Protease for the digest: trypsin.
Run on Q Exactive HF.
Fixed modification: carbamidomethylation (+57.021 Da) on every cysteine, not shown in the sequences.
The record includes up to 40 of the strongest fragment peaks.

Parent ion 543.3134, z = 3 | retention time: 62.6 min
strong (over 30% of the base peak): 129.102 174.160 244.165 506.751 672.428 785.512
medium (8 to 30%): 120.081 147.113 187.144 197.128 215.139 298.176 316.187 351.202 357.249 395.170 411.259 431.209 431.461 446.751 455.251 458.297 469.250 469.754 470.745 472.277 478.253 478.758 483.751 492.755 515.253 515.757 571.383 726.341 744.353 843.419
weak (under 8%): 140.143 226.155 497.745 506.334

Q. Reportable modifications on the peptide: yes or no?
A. Modifications to report: none.

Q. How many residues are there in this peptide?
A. Number of residues: 16.

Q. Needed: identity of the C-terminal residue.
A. Lysine, i.e. K.

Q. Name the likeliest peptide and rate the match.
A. ITASQADGVLTITLPK
Reliability: 0.99

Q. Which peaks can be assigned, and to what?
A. y1-H2O = 129.102; y1 = 147.113; a2 = 187.144; b2-H2O = 197.128; b2 = 215.139; y2-H2O = 226.155; y2 = 244.165; int. TIT-H2O = 298.176; int. TIT = 316.187; y3 = 357.249; y4 = 458.297; y5 = 571.383; y6 = 672.428; b8-H2O = 726.341; b8 = 744.353; y7 = 785.512; b9 = 843.419

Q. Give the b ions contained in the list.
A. b2, b8 and b9.

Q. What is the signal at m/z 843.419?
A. The annotation at m/z 843.419 is b9, which stands for the first 9 residues (ITASQADGV), charge 1+.

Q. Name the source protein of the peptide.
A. Acid shock protein (Lp19_1013, A0A0G9FCV9, Lactiplantibacillus plantarum), residues 112 to 127 (shared; other genes: 2).